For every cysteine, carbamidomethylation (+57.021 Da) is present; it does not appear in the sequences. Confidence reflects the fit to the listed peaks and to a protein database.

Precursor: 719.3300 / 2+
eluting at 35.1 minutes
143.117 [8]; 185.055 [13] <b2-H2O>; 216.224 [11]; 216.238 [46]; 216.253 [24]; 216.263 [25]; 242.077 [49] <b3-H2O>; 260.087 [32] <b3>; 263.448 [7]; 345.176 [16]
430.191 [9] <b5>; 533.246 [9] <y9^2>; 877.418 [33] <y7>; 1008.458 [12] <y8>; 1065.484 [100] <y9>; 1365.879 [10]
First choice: DSGIGMSEEQKEK 0.90
Mods: none
Calculated monoisotopic mass: 1436.6453 Da
Precursor mass error: +0.1 ppm
Backbone bonds with an ion: 4 of 12
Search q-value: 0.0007

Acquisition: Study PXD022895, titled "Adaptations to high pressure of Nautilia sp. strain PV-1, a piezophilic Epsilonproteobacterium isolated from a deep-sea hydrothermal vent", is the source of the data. Sample source (organism): Nautilia sp. PV-1. Sample details: strain: PV-1; material: cells; genome: NZ_CP026530. The protein sample was treated with trypsin for digestion. The experiment used Q Exactive HF as its mass spectrometer.